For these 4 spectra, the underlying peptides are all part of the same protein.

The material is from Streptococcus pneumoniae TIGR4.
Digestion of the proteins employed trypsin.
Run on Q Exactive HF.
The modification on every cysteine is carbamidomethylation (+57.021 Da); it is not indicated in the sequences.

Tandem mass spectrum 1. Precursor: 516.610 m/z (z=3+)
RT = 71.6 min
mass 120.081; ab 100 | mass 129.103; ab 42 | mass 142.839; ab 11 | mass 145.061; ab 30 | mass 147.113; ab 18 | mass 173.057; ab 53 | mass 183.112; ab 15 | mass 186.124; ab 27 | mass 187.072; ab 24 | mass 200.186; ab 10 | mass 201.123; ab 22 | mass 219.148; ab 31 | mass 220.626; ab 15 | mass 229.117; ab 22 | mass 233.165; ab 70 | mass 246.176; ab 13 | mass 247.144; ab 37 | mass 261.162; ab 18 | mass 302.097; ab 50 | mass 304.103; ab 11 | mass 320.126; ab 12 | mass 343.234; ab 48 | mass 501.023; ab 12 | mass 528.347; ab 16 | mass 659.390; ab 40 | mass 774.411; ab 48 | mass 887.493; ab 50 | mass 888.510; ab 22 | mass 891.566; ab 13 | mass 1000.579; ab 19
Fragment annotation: Imm-F 120.081, y1-H2O 129.103, a2 145.061, y1 147.113, b2 173.057, int GK 186.124, int GE 187.072, int EV-CO 201.123, int VF-CO 219.148, int EV 229.117, y2 246.176, int VF 247.144, b3 302.097, y3 343.234, y5 528.347, y6 659.390, b7 774.411, y8 887.493, y9 1000.579
Call: DGEVFILDMGKPVK
Reliability: 0.99

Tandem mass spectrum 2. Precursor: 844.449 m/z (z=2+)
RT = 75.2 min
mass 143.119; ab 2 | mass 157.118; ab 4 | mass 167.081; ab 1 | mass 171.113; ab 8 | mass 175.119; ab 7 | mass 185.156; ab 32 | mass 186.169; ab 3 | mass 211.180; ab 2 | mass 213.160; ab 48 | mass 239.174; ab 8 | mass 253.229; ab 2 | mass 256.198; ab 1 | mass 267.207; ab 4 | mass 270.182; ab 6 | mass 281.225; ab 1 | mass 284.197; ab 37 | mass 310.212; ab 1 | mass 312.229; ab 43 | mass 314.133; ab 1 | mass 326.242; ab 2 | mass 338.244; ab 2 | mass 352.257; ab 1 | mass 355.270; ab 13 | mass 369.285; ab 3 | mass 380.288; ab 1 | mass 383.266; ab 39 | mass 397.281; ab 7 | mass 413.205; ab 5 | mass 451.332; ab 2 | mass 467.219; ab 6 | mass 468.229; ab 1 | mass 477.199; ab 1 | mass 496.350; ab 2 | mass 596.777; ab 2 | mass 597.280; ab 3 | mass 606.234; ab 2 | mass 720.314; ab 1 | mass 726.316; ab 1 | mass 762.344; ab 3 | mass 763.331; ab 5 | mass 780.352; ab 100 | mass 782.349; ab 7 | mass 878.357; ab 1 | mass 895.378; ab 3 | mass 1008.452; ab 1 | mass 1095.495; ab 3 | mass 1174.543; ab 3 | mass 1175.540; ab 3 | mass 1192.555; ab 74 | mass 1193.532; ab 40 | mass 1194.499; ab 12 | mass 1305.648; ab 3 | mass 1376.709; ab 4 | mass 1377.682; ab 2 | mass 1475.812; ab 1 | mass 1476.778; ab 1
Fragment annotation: int VA-CO 143.119, int VA 171.113, y1 175.119, b2 213.160, int IVA 284.197, b3 312.229, int PSE 314.133, a4 355.270, b4 383.266, int IVAI 397.281, int PSLD 413.205, int PSEY 477.199, b5 496.350, y10^2 596.777, y6-H2O 762.344, y6-NH3 763.331, y6 780.352, y7-NH3 878.357, y7 895.378, y9 1095.495, y10-H2O 1174.543, y10-H2O 13C 1175.540, y10 1192.555
Call: VIVAIPSLDPSEYER
Reliability: 0.99

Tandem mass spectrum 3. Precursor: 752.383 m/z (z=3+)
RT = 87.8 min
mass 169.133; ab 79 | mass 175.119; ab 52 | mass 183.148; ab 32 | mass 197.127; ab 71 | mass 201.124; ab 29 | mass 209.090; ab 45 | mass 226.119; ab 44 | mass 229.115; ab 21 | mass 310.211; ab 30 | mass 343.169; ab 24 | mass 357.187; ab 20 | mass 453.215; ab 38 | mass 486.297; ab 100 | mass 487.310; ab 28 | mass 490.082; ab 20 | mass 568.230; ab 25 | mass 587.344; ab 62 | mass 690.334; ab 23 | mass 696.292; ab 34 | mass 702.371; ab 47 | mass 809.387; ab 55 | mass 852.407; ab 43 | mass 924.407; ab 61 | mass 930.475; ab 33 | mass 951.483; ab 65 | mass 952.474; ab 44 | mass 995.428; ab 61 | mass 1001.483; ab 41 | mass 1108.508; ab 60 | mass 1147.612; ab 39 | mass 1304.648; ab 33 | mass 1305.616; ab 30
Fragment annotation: int VP-CO 169.133, y1 175.119, int VP 197.127, int PVI 310.211, y3 453.215, y4 568.230, y5 696.292, y12^2 702.371, y6 809.387, y7 924.407, b8 951.483, y8 995.428, y9 1108.508, b10 1147.612, y11 1304.648
Call: KFQGIDYVPVIADIQDYDR
Reliability: 0.99

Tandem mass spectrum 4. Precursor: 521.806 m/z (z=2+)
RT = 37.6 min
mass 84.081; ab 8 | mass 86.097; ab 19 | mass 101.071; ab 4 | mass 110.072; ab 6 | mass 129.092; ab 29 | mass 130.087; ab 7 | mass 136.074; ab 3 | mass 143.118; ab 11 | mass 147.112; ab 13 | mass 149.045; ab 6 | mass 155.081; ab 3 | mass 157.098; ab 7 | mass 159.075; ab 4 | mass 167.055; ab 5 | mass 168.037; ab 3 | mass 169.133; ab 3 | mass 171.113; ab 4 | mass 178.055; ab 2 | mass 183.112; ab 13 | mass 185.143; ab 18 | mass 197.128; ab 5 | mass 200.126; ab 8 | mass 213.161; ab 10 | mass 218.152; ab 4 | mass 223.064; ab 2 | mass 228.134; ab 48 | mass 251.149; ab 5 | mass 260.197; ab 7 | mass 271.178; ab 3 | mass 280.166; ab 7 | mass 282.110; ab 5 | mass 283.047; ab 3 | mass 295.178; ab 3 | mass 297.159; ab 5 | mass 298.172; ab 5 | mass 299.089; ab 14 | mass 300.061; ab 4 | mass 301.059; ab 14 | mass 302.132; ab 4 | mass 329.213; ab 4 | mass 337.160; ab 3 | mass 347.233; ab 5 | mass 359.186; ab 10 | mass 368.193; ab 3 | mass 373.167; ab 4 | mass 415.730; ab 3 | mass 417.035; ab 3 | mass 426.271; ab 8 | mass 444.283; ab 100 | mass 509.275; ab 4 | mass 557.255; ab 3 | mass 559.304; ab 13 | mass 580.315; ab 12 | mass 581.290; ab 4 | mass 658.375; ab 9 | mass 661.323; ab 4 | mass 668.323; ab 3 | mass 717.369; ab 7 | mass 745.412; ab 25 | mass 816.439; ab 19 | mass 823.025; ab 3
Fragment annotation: Imm-K-NH3 84.081, Imm-L/I 86.097, Imm-H 110.072, y1-NH3 130.087, Imm-Y 136.074, y1 147.112, b2 213.161, y2 218.152, y7^2 359.186, y8^2 415.730, y5 509.275, y6 580.315, y7 717.369
Call: LVIHAGAYAK
Reliability: 0.99
Another precursor seems to contribute: AGVASVDPSIK/2 at m/z 522.29, with b3 228.134, y2 260.197, y3 347.233, y4 444.283, y6 658.375, y7 745.412

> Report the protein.
Capsular polysaccharide biosynthesis protein (SP_0103, A0A0H2UMZ0).

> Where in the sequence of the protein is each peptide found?
VIVAIPSLDPSEYER (219-233), KFQGIDYVPVIADIQDYDR (340-358), LVIHAGAYAK (499-508), DGEVFILDMGKPVK (509-522).

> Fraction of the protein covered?
Covered residues: 58/616 (9%).